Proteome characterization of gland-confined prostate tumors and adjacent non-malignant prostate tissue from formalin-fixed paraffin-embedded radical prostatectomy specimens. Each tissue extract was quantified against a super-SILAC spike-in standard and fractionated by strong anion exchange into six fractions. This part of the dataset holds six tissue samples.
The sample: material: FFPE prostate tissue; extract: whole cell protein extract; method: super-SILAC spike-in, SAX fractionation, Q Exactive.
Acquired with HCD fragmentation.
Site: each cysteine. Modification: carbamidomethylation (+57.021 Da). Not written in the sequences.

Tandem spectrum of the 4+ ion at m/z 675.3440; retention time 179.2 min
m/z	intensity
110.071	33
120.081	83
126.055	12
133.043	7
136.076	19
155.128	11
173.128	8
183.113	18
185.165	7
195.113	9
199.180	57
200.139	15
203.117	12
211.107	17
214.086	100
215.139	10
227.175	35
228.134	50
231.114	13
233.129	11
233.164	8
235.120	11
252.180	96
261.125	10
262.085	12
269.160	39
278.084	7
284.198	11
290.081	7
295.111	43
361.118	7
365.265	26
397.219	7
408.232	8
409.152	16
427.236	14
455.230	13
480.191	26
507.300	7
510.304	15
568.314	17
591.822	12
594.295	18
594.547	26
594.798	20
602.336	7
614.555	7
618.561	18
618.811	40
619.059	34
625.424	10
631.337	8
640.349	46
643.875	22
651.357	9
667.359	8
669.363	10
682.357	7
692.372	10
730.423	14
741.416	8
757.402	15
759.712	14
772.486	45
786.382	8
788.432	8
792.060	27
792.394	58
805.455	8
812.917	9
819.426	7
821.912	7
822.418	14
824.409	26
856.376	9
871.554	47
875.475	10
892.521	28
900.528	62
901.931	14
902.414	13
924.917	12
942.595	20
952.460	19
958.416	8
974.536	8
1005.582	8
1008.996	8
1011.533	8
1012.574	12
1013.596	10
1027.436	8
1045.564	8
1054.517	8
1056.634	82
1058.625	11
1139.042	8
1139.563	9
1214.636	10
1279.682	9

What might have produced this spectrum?
INPPPYLTCESFPHAVDHILQHL
Est. probability: 99%

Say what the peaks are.
269.160  y2
397.219  y3
510.304  y4
875.475  y7
974.536  y8
1045.564  y9
591.822  y10²⁺
1279.682  y11
640.349  y11²⁺
427.236  y11³⁺
757.402  y13²⁺
821.912  y14²⁺
901.931  y15²⁺
952.460  y16²⁺
1008.996  y17²⁺
1139.042  y19²⁺
759.712  y19³⁺
792.060  y20³⁺
594.295  y20⁴⁺
824.409  y21³⁺
618.561  y21⁴⁺
228.134  b2
682.357  b6
631.337  y11-H2O²⁺
812.917  y14-H2O²⁺
211.107  b2-NH3
200.139  a2
455.230  internal-PPPY
568.314  internal-PPPYL
669.363  internal-PPPYLT
110.071  immonium H
120.081  immonium F
133.043  immonium C(cam)
136.076  immonium Y
594.547  y20⁴⁺+i
594.798  y20⁴⁺+2i
618.811  y21⁴⁺+i
619.059  y21⁴⁺+2i
792.394  y20³⁺+i
822.418  y14²⁺+i